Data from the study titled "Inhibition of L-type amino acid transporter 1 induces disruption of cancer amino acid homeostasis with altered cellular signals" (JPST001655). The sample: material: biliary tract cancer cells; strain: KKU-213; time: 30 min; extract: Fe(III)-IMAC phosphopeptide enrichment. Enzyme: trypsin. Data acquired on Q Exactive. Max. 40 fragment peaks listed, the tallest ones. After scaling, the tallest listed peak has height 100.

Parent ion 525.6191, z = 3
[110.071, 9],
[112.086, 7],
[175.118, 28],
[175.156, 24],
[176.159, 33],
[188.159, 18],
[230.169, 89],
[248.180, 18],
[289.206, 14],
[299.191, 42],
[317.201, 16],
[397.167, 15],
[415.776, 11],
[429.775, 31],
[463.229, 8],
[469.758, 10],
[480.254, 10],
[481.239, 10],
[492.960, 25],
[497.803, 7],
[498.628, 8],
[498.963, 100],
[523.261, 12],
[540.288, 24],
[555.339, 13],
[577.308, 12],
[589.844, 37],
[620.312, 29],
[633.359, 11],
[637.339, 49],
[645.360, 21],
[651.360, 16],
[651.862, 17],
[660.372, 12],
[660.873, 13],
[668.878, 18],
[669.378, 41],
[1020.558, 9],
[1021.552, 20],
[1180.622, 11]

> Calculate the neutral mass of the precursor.
A neutral mass of 1573.835 Da follows from (m/z − 1.00728) × 3.

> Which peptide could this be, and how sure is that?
{"[TMT6plex]-S[Phospho]PSK[TMT6plex]PPGPNR": 0.98}

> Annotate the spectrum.
175.118,y_1
540.288,y_5
637.339,y_6
497.803,y_7 2+
589.844,y_9 2+
397.167,b_1
469.758,b_4 2+
523.261,y_5-NH3
620.312,y_6-NH3
492.960,precursor-H3PO4 3+
463.229,internal-PPGPN
112.086,R-NH3 immonium
230.169,tag ion

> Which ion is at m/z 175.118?
m/z 175.118 represents y_1, namely the last residue (R), charge 1+.

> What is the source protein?
Ras-responsive element-binding protein 1 (RREB1, Q92766), residues 42 to 51.